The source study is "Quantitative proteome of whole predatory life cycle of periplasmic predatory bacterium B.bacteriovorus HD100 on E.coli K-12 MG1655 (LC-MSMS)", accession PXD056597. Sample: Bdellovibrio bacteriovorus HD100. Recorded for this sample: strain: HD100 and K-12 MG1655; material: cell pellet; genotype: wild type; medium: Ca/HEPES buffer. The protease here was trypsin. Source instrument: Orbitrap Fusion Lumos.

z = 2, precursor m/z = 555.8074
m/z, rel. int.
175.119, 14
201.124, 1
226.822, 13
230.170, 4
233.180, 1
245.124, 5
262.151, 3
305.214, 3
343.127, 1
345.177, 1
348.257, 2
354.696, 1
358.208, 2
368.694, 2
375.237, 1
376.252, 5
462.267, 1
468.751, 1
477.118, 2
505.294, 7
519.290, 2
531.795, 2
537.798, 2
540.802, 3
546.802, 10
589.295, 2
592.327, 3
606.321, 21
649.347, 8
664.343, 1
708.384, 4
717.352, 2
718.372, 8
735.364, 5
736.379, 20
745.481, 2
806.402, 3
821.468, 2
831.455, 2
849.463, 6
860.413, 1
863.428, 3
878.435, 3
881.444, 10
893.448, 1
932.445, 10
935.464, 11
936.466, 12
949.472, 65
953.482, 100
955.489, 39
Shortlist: {"[TMTpro]-AESGSLSR": "firm"}
PTMs: a TMTpro tag on the N-terminus; Formula: C39[13C]7H80N12[15N]2O17; Calculated monoisotopic mass: 1109.6001 Da; Error: +0.1 ppm; Backbone bonds with an ion: 7 of 7; Observed mass: 1109.600 Da
Annotated peaks:
| m/z | ion |
|---|---|
| 175.12 | y1 |
| 262.15 | y2 |
| 375.24 | y3 |
| 462.27 | y4 |
| 519.29 | y5 |
| 606.32 | y6 |
| 735.36 | y7 |
| 376.25 | b1 |
| 505.29 | b2 |
| 592.33 | b3 |
| 649.35 | b4 |
| 736.38 | b5 |
| 849.46 | b6 |
| 245.12 | y2-NH3 |
| 358.21 | y3-NH3 |
| 589.30 | y6-NH3 |
| 717.35 | y7-H2O |
| 718.37 | b5-H2O |
| 831.46 | b6-H2O |
| 348.26 | a1 |
| 708.38 | a5 |
| 821.47 | a6 |
| 546.80 | p-H2O^2+ |
| 345.18 | int. SGSL |
| 305.21 | cleaved tag |